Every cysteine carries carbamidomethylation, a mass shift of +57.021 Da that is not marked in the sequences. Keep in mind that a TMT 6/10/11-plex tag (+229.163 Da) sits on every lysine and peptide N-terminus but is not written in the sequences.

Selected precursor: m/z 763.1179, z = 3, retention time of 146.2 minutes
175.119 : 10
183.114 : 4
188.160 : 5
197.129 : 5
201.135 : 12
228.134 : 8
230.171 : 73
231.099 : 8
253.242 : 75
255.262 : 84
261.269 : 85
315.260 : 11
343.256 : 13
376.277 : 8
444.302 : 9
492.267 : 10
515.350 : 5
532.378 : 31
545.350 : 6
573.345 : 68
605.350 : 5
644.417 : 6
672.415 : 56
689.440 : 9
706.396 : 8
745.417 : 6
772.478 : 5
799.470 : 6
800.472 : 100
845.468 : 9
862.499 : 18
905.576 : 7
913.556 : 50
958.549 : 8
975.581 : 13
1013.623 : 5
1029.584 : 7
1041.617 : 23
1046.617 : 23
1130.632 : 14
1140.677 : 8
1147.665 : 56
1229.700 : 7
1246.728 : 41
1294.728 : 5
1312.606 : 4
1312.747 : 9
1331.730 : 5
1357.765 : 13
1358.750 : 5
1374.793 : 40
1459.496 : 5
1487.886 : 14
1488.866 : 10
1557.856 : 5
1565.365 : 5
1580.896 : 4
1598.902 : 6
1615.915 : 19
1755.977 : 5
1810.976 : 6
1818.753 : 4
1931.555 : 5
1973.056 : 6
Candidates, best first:
#1 LTEVQLQVTALTNDKR (confident)
Modifications: only the fixed ones | Molecular formula: C94[13C]8H177N25[15N]2O31 | Precursor error: +0.3 ppm | Share of listed intensity explained: 65% | Bond coverage: 13 of 15 | Residues the ladder does not order: T12-D14
Interpreted peaks:
- 175.12: y1
- 228.13: int. VQ
- 230.17: cleaved tag
- 231.10: int. TE
- 315.26: a1
- 343.26: b1
- 444.30: b2
- 515.35: y2-17
- 532.38: y2
- 545.35: a3
- 573.35: b3
- 644.42: a4
- 672.42: b4
- 772.48: a5
- 799.47: y12-18^2+
- 800.47: b5
- 845.47: y5-17
- 862.50: y5
- 913.56: b6
- 958.55: y6-17
- 975.58: y6
- 1013.62: a7
- 1029.58: y7-17
- 1041.62: b7
- 1046.62: y7
- 1130.63: y8-17
- 1140.68: b8
- 1147.67: y8
- 1229.70: y9-17
- 1246.73: y9
- 1357.77: y10-17
- 1374.79: y10
- 1487.89: y11
- 1598.90: y12-17
- 1755.98: b14

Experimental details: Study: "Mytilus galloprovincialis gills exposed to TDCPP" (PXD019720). Sample source (organism): Mytilus galloprovincialis. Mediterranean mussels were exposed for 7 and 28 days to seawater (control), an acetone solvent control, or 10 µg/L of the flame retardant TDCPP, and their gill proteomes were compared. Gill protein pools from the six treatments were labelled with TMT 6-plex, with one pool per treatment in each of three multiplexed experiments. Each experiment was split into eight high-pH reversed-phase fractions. The sample: run type: fraction series; material: gills; mixed conditions: control, solvent control (acetone) and TDCPP 10 µg/L at 7 and 28 days; extract: high pH reversed-phase peptide fraction; fraction: fraction 6. The sample was digested using trypsin. The experiment used LTQ Orbitrap Elite as its mass spectrometer.